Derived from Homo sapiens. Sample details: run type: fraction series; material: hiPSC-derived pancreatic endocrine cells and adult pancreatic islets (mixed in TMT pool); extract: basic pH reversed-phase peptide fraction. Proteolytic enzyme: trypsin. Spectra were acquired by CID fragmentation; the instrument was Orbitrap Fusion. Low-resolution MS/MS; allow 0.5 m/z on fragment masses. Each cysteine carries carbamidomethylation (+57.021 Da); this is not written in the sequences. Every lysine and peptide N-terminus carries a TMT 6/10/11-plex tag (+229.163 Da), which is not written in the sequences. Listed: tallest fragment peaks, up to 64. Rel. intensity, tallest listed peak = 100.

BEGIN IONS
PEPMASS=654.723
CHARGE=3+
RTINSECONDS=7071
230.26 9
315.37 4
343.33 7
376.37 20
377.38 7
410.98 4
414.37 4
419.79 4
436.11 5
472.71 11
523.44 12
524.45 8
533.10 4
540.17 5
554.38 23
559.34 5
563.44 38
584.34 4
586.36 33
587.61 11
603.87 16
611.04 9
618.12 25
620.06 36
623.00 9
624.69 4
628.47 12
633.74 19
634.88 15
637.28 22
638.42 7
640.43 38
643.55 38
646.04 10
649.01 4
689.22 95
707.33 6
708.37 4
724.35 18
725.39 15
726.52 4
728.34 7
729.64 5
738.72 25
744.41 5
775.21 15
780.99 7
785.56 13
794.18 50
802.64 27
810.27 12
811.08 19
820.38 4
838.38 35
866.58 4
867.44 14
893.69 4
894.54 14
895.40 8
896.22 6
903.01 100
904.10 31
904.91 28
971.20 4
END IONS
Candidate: LAGDKYQAAVQALR
Match confidence: 99%
PTMs: only the fixed ones; Molecular formula: C82[13C]8H150N22[15N]2O24; Bonds covered: 7 of 13; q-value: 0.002; Protein match: Serine hydroxymethyltransferase, cytosolic (SHMT1, P34896); Taxon: Homo sapiens; Measured neutral mass: 1961.147 Da
Annotation: y10^2 or b9^2 = 689.22 | b12^2 = 838.38 | y5 or b4 = 586.36 | b11^2 = 802.64 | b7^2 = 618.12 | b10^2 = 738.72 | y12^2 = 775.21 | b13^2 = 894.54 | y13^2 = 810.27 | y7 = 728.34 | b1 = 343.33 | b2 = 414.37 | a1 = 315.37